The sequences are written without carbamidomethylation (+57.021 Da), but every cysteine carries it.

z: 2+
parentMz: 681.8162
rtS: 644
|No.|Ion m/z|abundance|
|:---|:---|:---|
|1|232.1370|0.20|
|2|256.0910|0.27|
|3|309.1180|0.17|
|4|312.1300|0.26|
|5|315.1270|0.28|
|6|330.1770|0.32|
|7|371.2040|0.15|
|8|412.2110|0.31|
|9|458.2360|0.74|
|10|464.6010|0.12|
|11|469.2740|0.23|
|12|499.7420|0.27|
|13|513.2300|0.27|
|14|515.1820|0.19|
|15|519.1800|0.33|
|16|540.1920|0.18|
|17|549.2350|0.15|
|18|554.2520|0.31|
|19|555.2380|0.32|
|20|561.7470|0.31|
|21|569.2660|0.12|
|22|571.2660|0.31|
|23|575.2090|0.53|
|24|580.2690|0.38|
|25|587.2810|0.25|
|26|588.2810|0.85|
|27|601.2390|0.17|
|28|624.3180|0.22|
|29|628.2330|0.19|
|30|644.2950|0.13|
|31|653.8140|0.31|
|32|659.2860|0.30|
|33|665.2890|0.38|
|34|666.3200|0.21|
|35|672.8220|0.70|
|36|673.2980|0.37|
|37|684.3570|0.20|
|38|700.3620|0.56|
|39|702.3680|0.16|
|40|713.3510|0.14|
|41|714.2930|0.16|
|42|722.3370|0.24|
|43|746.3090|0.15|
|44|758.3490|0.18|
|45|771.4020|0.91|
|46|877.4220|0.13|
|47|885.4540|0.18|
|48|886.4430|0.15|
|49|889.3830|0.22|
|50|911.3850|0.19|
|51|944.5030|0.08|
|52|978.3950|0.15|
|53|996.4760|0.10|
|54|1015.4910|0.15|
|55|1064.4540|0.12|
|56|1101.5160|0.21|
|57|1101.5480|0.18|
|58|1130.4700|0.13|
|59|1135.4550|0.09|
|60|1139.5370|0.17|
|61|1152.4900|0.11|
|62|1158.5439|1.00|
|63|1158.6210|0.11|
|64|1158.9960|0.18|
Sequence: GFGSENALESHSK
Estimated confidence: 99%
Runners-up: none found
PTMs: none; Chemical formula: C57H87N17O22; Matched intensity: 39%; Cleavages seen: 8 of 12; Observed mass: 1361.618 Da
Identified fragments: 312.1300: SHS internal; 371.2040: y3; 458.2360: y4; 569.2660: y5-H2O; 571.2660: y11-NH3²⁺; 575.2090: b6-NH3; 587.2810: y5; 644.2950: y12-H2O²⁺; 672.8220: precursor-H2O²⁺; 673.2980: precursor-NH3²⁺; 700.3620: y6; 758.3490: b8-H2O; 771.4020: y7; 885.4540: y8; 996.4760: y9-H2O; 1101.5160: y10; 1158.5439: y11

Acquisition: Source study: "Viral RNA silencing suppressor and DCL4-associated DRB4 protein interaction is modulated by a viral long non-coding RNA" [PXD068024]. The origin of the sample is Nicotiana benthamiana. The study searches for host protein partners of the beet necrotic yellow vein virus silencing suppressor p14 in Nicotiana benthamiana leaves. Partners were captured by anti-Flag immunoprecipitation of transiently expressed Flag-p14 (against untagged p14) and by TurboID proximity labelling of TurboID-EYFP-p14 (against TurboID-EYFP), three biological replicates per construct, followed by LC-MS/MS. Sample details: material: leaf; treatment: TurboID-EYFP-p14 (bait); extract: streptavidin enrichment of biotinylated proteins; dose: 200 µM biotin; time: 40 h post-infiltration plus 6 h biotin; method: timsTOF Pro 2, DDA. Protease for the digest: trypsin.